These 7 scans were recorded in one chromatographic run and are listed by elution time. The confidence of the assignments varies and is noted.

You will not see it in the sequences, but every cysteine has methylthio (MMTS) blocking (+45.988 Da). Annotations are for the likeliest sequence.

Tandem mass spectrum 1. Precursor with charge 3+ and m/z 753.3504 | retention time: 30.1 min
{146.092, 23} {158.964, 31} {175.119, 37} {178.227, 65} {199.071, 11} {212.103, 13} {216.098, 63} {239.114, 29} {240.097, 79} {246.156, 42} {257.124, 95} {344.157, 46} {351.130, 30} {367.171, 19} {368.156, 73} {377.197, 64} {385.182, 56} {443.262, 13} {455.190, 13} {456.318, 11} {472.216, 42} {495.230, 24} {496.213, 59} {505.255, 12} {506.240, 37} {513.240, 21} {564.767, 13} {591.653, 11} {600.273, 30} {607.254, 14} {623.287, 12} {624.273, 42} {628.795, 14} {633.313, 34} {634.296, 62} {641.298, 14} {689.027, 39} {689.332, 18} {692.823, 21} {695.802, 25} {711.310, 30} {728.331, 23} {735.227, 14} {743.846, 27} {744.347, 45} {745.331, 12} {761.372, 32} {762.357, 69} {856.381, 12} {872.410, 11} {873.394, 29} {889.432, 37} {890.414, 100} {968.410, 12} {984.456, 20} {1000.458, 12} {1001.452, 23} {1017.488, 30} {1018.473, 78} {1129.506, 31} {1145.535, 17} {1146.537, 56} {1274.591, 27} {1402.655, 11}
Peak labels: y1 = 175.119; b2-NH3 = 199.071; b2 = 216.098; y2 = 246.156; internal QQ = 257.124; b3 = 344.157; y3 = 377.197; internal QQQ = 385.182; b4-NH3 = 455.190; b4 = 472.216; y4 = 506.240; internal QQQQ = 513.240; b5 = 600.273; y5 = 634.296; b6-NH3 = 711.310; b6 = 728.331; y6-NH3 = 745.331; y6 = 762.357; y7-NH3 = 873.394; y7 = 890.414; b8 = 984.456; y8-NH3 = 1001.452; y8 = 1018.473; y9-NH3 = 1129.506; y9 = 1146.537; y10 = 1274.591; y11 = 1402.655
Rank 1: SQQQQQQQQQQQQQQ[Deamidated]MAR [0.45] or SQQQQQQQQQQQQQ[Deamidated]QMAR [0.35] or SQQQQQQQQQQQQ[Deamidated]QQMAR [0.15]

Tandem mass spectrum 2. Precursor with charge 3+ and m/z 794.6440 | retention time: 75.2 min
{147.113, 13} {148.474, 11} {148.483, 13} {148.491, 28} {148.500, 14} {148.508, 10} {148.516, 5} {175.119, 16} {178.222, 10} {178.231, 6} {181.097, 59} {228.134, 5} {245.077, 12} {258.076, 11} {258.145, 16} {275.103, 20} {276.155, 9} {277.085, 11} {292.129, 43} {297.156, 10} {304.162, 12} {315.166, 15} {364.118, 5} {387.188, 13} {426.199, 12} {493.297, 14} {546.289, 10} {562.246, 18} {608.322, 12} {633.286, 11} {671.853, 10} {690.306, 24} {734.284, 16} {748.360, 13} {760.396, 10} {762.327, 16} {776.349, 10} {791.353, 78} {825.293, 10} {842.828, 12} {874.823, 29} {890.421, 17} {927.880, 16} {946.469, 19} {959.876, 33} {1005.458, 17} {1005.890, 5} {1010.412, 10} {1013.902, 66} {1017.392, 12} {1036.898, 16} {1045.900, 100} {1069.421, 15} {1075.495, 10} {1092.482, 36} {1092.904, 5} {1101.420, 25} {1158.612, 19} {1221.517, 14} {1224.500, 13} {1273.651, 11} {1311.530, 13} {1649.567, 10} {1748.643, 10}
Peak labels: y1 = 147.113; y2-H2O = 258.145; b2-NH3 = 275.103; y2 = 276.155; b2 = 292.129; y3-H2O = 387.188; y5 = 633.286; y6 = 762.327; y13²⁺ = 825.293; y14-CH4SO²⁺ = 842.828; y14²⁺ = 874.823; y16-CH4SO²⁺ = 927.880; y16²⁺ = 959.876; y8 = 1010.412; y18-CH4SO²⁺ = 1013.902; y17²⁺ = 1017.392; y18-H2O²⁺ = 1036.898; y18²⁺ = 1045.900; y19-NH3²⁺ = 1101.420; y13 = 1649.567; y14 = 1748.643
Rank 1: YQGDGIVEDDEETM[Oxidation]ENNEEK with a sodium ion in place of a proton (+21.982 Da) (unlocalised) [0.90]

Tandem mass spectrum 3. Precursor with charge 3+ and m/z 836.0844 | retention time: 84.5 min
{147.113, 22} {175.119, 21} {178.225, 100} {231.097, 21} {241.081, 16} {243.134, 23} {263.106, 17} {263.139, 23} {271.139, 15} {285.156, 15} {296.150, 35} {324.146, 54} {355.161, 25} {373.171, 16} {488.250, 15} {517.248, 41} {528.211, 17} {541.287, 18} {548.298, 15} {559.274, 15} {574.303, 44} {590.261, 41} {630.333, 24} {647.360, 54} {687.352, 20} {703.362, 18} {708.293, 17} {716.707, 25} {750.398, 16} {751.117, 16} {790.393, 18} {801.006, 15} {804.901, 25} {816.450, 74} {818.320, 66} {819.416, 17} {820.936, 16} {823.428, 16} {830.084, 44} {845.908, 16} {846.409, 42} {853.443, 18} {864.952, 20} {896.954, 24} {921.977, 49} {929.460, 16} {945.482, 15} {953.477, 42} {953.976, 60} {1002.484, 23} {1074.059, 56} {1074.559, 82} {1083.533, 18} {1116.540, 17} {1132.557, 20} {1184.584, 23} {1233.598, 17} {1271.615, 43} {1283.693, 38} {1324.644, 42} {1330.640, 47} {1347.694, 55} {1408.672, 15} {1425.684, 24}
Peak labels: y1 = 147.113; a2 = 231.097; b2-H2O = 241.081; y3-NH3 = 373.171; y9²⁺ = 541.287; y6 = 703.362; y7 = 816.450; parent-H2O³⁺ = 830.084; b15²⁺ = 845.908; b17-NH3²⁺ = 929.460; b18²⁺ = 1002.484; y19²⁺ = 1074.059; y19²⁺ M+1 = 1074.559; b12 = 1324.644; b13-NH3 = 1408.672; b13 = 1425.684
Rank 1: EETPGQ[Deamidated]RPVVTETHQLAELNEK [0.70] or none of these [0.30]

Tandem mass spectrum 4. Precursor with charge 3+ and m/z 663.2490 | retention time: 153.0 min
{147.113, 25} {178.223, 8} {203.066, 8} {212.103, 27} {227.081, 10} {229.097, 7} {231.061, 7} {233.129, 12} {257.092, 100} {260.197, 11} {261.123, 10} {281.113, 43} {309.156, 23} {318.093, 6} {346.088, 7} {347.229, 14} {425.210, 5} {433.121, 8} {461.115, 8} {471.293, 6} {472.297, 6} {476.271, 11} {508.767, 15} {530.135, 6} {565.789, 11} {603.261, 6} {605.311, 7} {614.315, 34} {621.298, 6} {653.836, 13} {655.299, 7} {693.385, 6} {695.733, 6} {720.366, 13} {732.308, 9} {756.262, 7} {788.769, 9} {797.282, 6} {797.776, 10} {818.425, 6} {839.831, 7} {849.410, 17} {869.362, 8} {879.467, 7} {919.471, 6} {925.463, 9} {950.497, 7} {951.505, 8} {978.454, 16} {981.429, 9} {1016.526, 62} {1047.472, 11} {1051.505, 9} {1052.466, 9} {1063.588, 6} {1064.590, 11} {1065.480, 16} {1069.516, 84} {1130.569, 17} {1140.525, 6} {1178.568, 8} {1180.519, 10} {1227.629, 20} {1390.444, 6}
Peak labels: b4-NH3²⁺ = 229.097; y2 = 281.113; b5 = 603.261; y6 = 655.299; b12²⁺ = 695.733; b6 = 732.308; b14-H2O²⁺ = 788.769; b14²⁺ = 797.776; b12 = 1390.444
Rank 1: KEESEESEDDMGFGLFD + an aluminium ion in place of three protons (+23.958 Da) (site open) [0.40] or none of these [0.60]

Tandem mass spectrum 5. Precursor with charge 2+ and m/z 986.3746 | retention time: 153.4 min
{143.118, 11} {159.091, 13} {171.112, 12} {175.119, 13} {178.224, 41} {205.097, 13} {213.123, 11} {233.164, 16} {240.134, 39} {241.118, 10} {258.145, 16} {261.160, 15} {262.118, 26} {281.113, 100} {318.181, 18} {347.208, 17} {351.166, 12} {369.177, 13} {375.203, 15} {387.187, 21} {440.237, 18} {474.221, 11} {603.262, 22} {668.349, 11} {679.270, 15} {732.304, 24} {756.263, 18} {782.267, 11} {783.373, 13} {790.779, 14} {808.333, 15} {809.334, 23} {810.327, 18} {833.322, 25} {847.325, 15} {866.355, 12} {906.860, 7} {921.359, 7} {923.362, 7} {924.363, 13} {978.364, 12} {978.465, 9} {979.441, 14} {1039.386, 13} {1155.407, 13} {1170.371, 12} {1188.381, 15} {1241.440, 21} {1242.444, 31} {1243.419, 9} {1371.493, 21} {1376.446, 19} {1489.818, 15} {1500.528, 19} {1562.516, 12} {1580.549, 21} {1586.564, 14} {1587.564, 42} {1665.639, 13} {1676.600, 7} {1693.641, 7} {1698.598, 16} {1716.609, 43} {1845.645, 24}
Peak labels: b2-H2O = 240.134; b2-NH3 = 241.118; b2 = 258.145; internal GFG = 262.118; y2 = 281.113; internal FGL = 318.181; b3-H2O = 369.177; internal GFGL = 375.203; b3 = 387.187; b4 = 474.221; b5 = 603.262; b6 = 732.304; y8 = 923.362
Rank 1: KEESEESDDDMGFGLFD + a sodium ion in place of a proton (+21.982 Da) (site open) [0.40] or none of these [0.60]

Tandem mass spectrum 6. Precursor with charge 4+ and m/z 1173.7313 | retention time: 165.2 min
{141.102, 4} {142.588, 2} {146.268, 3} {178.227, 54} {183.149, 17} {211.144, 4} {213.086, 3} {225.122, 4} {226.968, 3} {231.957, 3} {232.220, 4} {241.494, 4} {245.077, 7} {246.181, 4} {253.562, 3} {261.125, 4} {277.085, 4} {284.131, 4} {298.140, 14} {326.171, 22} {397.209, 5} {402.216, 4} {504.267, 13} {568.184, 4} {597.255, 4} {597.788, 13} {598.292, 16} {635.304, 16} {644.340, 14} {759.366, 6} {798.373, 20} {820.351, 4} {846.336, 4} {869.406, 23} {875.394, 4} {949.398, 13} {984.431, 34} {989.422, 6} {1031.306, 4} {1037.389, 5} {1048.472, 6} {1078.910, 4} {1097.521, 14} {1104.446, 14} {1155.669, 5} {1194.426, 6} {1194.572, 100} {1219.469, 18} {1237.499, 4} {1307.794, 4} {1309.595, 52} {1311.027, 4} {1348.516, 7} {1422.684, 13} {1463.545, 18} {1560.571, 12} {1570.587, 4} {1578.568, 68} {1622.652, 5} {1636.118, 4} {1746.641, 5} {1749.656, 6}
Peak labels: internal PL-CO = 183.149; internal PL = 211.144; internal DP = 213.086; internal ED = 245.077; y2 = 246.181; internal EM[Oxidation] = 277.085; internal PAE = 298.140; internal LDP = 326.171; internal PLDA = 397.209; b3 = 402.216; y4 = 504.267; y10²⁺ = 597.788; y10²⁺ M+1 = 598.292; y5 = 635.304; b5 = 644.340; b6 = 759.366; y6 = 798.373; y7 = 869.406; y8 = 984.431; b8 = 989.422; y9 = 1097.521; b9 = 1104.446; y10 = 1194.572; b10 = 1219.469; b22-NH3²⁺ = 1237.499; y11 = 1309.595; b11 = 1348.516; y12 = 1422.684; b12 = 1463.545; b13-H2O = 1560.571; b27²⁺ = 1570.587; b13 = 1578.568; b15 = 1746.641
Rank 1: KWSLEDDDDDEDDPAEAEKEGTEM[Oxidation]EDEELDPLDAYMEEVK selected as M+1 [0.95]

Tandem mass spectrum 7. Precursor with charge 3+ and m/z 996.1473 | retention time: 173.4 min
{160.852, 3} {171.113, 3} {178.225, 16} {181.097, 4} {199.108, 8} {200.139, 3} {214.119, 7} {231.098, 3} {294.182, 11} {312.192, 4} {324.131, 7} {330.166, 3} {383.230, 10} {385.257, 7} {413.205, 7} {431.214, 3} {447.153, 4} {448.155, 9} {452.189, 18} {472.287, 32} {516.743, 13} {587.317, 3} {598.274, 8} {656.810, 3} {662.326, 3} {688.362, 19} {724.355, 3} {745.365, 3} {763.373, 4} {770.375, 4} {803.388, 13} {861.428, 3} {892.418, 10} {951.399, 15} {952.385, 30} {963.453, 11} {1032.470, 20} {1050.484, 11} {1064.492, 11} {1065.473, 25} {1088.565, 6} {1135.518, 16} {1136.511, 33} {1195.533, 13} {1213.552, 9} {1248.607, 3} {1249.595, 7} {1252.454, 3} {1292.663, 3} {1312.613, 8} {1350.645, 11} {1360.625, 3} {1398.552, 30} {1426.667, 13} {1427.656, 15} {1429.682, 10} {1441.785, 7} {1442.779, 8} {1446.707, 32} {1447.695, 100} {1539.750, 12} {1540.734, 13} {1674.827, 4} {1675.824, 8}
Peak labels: internal PT-CO = 171.113; internal PT-H2O = 181.097; internal PT = 199.108; internal VN = 214.119; internal TE = 231.098; internal PLT-H2O = 294.182; internal PLT = 312.192; b3 = 324.131; internal PTIA = 383.230; y3 = 385.257; internal DSPL = 413.205; b4 = 452.189; y4 = 472.287; b10-H2O²⁺ = 516.743; y5 = 587.317; b11-H2O²⁺ = 598.274; b12²⁺ = 656.810; b6 = 662.326; y6 = 688.362; y13²⁺ = 724.355; b7-H2O = 745.365; b7 = 763.373; b14²⁺ = 770.375; y7 = 803.388; b8 = 892.418; y8 = 952.385; b9 = 963.453; b10-H2O = 1032.470; b10 = 1050.484; y9 = 1065.473; y10 = 1136.511; b11-H2O = 1195.533; b11 = 1213.552; y11 = 1249.595; b12 = 1312.613; y12 = 1350.645; b13 = 1426.667; y13-H2O = 1429.682; y13 = 1447.695; b14 = 1539.750; y15 = 1674.827
Rank 1: ADHQPLTEASYVNLPTIALCN[Deamidated]TDSPLR [0.99]

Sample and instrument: This sample is of Mus musculus origin. The study asks how Fgf/Erk signalling inhibition in mouse trophoblast stem cells turns the repressor Erf into a partner of the NCoR1/2 co-repressor complex to drive differentiation. Flag-tagged Erf or Tbl1x was pulled down from nuclear extracts of PD0325901-treated cells and interactors were identified by mass spectrometry. These two runs are Tbl1x-3xFlag pull-downs after PD treatment. Sample details: strain: TSGFP trophoblast stem cell line; material: trophoblast stem cells; genotype: Tbl1x-3xFlag overexpression; treatment: PD0325901; dose: 3 µM; extract: anti-FLAG co-immunoprecipitation of nuclear extract, on-bead digest; method: Orbitrap Fusion Lumos. Proteolysis was carried out with trypsin. Fragmentation used: HCD.